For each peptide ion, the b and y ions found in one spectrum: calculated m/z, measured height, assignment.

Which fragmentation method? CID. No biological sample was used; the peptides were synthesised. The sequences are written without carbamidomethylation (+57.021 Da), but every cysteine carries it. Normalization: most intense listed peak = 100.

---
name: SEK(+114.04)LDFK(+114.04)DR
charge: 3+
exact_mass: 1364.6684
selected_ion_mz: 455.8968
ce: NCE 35
mass_to_charge: [175.119,217.082,266.646,286.656,290.146,340.180,344.169,397.693,417.703,532.284,538.772,572.304,575.304,596.286,639.826,679.352,687.331,794.379,834.399]
I: [8,13,4,1,26,58,3,16,74,17,9,8,100,11,23,9,13,6,2]
annotation: ["y1","b2","y3^2","b4^2","y2","y4^2","b5^2","y5^2","b6^2","y3","b7^2","b4","y7^2","b8^2","y8^2","y4","b5","y5","b6"]

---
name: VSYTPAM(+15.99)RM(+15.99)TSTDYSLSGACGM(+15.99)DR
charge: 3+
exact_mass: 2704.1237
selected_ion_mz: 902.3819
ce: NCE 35
mass_to_charge: [435.166,437.181,451.219,491.708,494.203,548.271,585.768,616.755,619.309,629.284,654.233,674.269,679.808,724.793,725.271,737.321,766.344,768.309,782.292,818.853,862.369,869.324,892.350,918.911,922.445,962.427,970.401,982.408,990.938,1026.456,1043.918,1069.440,1079.437,1106.471,1127.963,1134.982,1170.528,1178.487,1208.500,1232.503,1257.560,1260.019,1266.013,1303.535,1347.530,1358.608,1448.578,1473.635,1535.610,1636.698]
I: [2,1,7,1,11,1,2,3,3,2,29,3,3,2,20,16,5,4,70,18,9,100,3,6,2,24,5,28,6,20,2,27,3,12,78,2,4,24,4,10,3,12,5,4,3,1,2,3,2,2]
annotation: ["y8^2","y3","b4","y9^2","y4","b5","b10^2","y11^2","b6","b11^2","y5","y12^2","b12^2","y13^2","y6","b13^2","b7","y14^2","y7","b14^2","b15^2","y8","y16^2","b16^2","b8","b17^2","y17^2","y9","b18^2","b19^2","y18^2","y10","y19^2","b20^2","y20^2","b21^2","b10","y21^2","b22^2","y11","b11","y22^2","b23^2","y23^2","y12","b12","y13","b13","y14","b14"]

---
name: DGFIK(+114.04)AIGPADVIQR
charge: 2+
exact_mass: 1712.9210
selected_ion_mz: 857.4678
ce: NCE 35
mass_to_charge: [303.178,320.124,399.727,416.262,428.238,433.208,458.748,484.780,507.274,515.330,542.793,600.306,630.357,641.367,675.346,697.909,701.394,706.383,746.383,770.412,771.444,798.447,799.954,916.489,968.552,1013.541,1039.589,1084.579,1199.605,1281.727,1298.674,1394.811,1411.758,1539.817]
I: [7,18,4,11,6,9,1,14,1,82,1,3,14,27,38,22,6,2,33,2,6,93,32,37,75,1,100,5,7,20,7,1,7,7]
annotation: ["y2","b3","y7^2","y3","y8^2","b4","b8^2","y9^2","b9^2","y4","b10^2","b11^2","y5","y11^2","b5","y12^2","y6","b13^2","b6","b14^2","y13^2","y7","y14^2","b8","y9","b9","y10","b10","b11","y11","b12","y12","b13","b14"]

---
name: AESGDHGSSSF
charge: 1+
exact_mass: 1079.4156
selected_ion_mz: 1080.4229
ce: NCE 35
mass_to_charge: [460.167,597.226,621.263,654.248,736.290,741.280,793.311,828.312,880.343,915.344,1009.386]
I: [3,37,53,25,5,48,13,32,100,25,3]
annotation: ["b5","b6","y6","b7","y7","b8","y8","b9","y9","b10","y10"]

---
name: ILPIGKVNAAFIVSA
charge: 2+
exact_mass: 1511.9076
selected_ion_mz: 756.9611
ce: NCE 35
mass_to_charge: [276.155,389.239,510.298,536.308,538.809,562.845,595.351,607.345,619.387,622.429,643.877,668.921,678.382,700.419,712.437,721.497,792.425,891.493,906.577,977.614,1124.683,1237.767,1336.835]
I: [5,3,2,4,1,16,2,2,71,1,4,100,3,4,69,7,4,1,3,7,16,20,2]
annotation: ["y3","y4","y10^2","y5","y11^2","b11^2","y12^2","y6","b12^2","b6","y13^2","b13^2","y7","y14^2","b14^2","b7","y8","y9","b9","b10","b11","b12","b13"]

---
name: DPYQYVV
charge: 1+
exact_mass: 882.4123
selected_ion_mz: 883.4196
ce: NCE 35
mass_to_charge: [376.150,504.209,508.277,667.272,671.340,766.341,768.393]
I: [2,10,2,38,2,100,1]
annotation: ["b3","b4","y4","b5","y5","b6","y6"]

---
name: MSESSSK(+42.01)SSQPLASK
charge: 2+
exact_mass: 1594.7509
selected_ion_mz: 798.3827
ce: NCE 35
mass_to_charge: [234.145,305.182,348.122,418.266,435.154,515.319,522.186,609.218,624.825,643.377,689.346,725.330,730.409,732.862,779.324,817.441,866.356,953.388,987.547,1074.579,1081.447,1161.611,1178.499,1248.643,1291.583,1362.621,1377.686,1449.653]
I: [7,11,2,1,4,100,3,2,3,10,8,5,23,5,13,53,6,4,18,23,49,16,1,13,14,31,1,5]
annotation: ["y2","y3","b3","y4","b4","y5","b5","b6","y12^2","y6","y13^2","b14^2","y7","y14^2","b7","y8","b8","b9","y9","y10","b10","y11","b11","y12","b12","b13","y13","b14"]

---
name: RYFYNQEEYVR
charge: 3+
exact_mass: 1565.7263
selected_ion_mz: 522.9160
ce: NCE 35
mass_to_charge: [175.119,219.129,274.187,283.650,315.655,320.172,348.172,372.677,412.201,436.706,437.251,467.240,469.222,501.227,550.754,566.293,624.288,630.303,647.280,695.336,696.815,705.820,744.346,823.394,872.405,1001.448]
I: [20,5,25,4,4,3,10,14,13,30,51,26,13,100,4,96,3,67,13,43,24,2,16,5,10,2]
annotation: ["y1","y3^2","y2","y4^2","b4^2","b2","y5^2","b5^2","y6^2","b6^2","y3","b3","y7^2","b7^2","y8^2","y4","y9^2","b4","b9^2","y5","b10^2","y10^2","b5","y6","b6","b7"]

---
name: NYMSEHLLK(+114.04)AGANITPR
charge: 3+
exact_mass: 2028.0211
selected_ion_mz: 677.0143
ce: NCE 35
mass_to_charge: [243.655,272.172,278.114,300.677,336.195,364.706,373.219,381.647,400.225,409.154,438.189,486.303,494.731,496.186,521.294,577.836,600.346,615.800,625.229,634.378,651.319,671.383,679.830,702.907,715.348,728.405,762.288,767.428,772.370,799.442,810.944,828.912,875.372,876.465,879.436,927.962,957.996,988.456,1041.580,1154.664,1230.594]
I: [8,22,12,4,2,3,42,5,4,14,4,28,3,10,20,13,76,29,12,28,54,12,2,8,34,100,11,10,30,48,37,50,17,49,60,14,10,86,6,2,2]
annotation: ["y4^2","y2","b2","y5^2","y6^2","y7^2","y3","b6^2","y8^2","b3","b7^2","y4","b8^2","b4","y9^2","y10^2","y5","b9^2","b5","y11^2","b10^2","y6","b11^2","y12^2","b12^2","y7","b6","y13^2","b13^2","y8","y14^2","b14^2","b7","y15^2","b15^2","b16^2","y16^2","b8","y9","y10","b9"]

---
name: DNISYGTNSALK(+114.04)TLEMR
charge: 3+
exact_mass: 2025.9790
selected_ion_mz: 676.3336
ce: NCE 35
mass_to_charge: [230.077,306.159,325.171,343.161,430.193,435.202,446.239,502.781,538.300,548.286,581.816,593.257,638.838,649.334,650.278,689.833,717.872,740.357,751.326,796.899,799.404,842.920,861.421,865.369,891.472,899.462,926.941,952.401,956.483,1004.556,1023.438,1136.522]
I: [15,5,1,11,9,12,8,7,2,8,9,9,17,16,9,9,55,4,3,4,43,100,3,2,5,90,4,2,3,2,2,1]
annotation: ["b2","y2","y5^2","b3","b4","y3","y6^2","y7^2","y8^2","y4","y9^2","b5","y10^2","y5","b6","b12^2","y12^2","b13^2","b7","b14^2","y13^2","y14^2","b15^2","b8","y6","y15^2","b16^2","b9","y16^2","y7","b10","b11"]

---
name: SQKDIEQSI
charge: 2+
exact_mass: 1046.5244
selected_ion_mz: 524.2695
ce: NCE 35
mass_to_charge: [216.098,219.134,344.193,347.193,351.177,415.206,458.722,459.220,476.235,480.753,572.304,589.319,701.346,704.346,829.405,832.441,916.437]
I: [29,64,8,25,1,17,70,36,33,5,70,5,54,13,100,57,18]
annotation: ["b2","y2","b3","y3","b6^2","b7^2","b8^2","b4","y4","y8^2","b5","y5","b6","y6","b7","y7","b8"]